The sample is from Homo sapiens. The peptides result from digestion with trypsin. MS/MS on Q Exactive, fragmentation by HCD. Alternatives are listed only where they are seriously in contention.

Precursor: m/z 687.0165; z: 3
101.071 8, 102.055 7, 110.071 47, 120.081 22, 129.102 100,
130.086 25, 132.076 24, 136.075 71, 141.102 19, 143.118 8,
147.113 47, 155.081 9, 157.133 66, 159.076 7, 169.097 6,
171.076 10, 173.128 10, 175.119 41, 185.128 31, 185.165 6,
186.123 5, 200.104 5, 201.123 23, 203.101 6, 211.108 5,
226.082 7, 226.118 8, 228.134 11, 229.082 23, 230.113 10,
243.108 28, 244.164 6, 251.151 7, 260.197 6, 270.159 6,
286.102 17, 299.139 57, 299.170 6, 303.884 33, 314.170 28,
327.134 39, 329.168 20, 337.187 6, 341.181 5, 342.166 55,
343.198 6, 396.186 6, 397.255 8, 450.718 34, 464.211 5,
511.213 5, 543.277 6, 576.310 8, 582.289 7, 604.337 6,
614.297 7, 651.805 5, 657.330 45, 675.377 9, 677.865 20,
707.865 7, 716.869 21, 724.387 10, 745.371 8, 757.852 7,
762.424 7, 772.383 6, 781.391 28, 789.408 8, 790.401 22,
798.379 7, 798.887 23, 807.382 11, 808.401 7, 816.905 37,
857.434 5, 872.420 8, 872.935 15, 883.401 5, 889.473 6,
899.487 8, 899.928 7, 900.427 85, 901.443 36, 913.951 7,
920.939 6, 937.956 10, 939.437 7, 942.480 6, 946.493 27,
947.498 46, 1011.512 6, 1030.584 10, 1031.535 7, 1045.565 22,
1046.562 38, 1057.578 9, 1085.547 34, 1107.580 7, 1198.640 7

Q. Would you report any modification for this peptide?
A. No, there is none to report.

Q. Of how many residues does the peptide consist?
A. Residue count: 18.

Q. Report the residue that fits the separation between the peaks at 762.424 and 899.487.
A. The residue matching the gap of 137.063 is histidine (H), residue mass 137.059.

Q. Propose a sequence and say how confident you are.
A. ALNQAESFIGEHHLDHLK
ID confidence: very high, 99%
Next best: n/a

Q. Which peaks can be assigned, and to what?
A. 129.10: y(1)-H2O+; 900.43: b(16)++; 157.13: a(2)+; 110.07: imm H; 147.11: y(1)+; 816.91: y(14)++; 1085.55: y(9)+; 185.13: b(2)+; 781.39: y(13)++; 130.09: y(1)-NH3+; 120.08: imm F; 716.87: y(12)++; 937.96: y(16)++; 101.07: imm Q; 872.42: y(15)-NH3++; 397.26: y(3)+; 899.49: y(7)+; 707.87: y(12)-H2O++; 102.06: imm E; 762.42: y(6)+; 808.40: y(14)-NH3++; 1198.64: y(10)+; 772.38: y(13)-H2O++; 543.28: y(9)++; 299.17: b(3)+; 260.20: y(2)+

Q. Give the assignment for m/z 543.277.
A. The ion observed at m/z 543.277 is y(9)++. It represents the last 9 residues (GEHHLDHLK), charge 2+.